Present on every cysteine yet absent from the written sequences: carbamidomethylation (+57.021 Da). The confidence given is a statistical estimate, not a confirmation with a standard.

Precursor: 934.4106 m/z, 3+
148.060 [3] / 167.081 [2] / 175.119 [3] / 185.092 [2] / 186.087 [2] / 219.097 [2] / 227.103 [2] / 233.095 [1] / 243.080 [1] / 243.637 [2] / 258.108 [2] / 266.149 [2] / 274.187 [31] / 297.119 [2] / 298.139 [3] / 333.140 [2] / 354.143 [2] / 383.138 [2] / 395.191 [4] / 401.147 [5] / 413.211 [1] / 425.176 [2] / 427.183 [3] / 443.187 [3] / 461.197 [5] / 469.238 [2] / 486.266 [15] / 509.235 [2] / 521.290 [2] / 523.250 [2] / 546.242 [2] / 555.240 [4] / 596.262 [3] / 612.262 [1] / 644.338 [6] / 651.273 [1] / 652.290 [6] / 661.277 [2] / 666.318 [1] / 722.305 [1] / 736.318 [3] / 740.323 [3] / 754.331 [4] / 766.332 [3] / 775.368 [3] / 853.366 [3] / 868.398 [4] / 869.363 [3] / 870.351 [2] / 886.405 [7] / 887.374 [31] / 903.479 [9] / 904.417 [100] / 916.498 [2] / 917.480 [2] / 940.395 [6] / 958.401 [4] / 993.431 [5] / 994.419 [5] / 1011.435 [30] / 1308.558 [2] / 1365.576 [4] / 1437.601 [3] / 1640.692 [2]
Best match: EAPYIPDVSSPSDTSNFDVDDDM(ox)LR [tentative]
Peak labels: 175.119 [y1]; 298.139 [b3]; 443.187 [b4-18]; 461.197 [b4]; 486.266 [y4-64]; 722.305 [y12^2]; 994.419 [y8]

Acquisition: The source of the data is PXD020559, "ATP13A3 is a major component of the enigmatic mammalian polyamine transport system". The sample comes from Cricetulus griseus. The sample: strain: CHO cells; material: cells; extract: membrane fraction. Digestion of the proteins employed trypsin. The spectra were recorded on Q Exactive HF. Peaks come from MaxQuant's processed lists, in which most multiply charged fragments are given as 1+.